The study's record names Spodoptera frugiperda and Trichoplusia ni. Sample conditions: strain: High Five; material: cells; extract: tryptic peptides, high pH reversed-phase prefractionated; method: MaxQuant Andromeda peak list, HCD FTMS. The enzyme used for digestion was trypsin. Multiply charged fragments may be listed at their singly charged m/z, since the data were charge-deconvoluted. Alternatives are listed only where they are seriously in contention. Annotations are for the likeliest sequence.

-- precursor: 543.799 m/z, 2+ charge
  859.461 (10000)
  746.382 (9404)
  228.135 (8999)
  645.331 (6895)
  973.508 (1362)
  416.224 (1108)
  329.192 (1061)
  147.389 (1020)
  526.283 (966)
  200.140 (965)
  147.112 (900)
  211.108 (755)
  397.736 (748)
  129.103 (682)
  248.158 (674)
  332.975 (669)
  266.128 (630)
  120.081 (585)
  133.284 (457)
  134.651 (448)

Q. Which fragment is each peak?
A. 859.461 -> y8, 746.382 -> y7, 228.135 -> b2, 645.331 -> y6, 973.508 -> y9, 416.224 -> y4, 329.192 -> y3, 526.283 -> b5-NH3, 200.140 -> a2, 211.108 -> b2-NH3

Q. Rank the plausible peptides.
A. LNLTTQSPGR, secure, 99%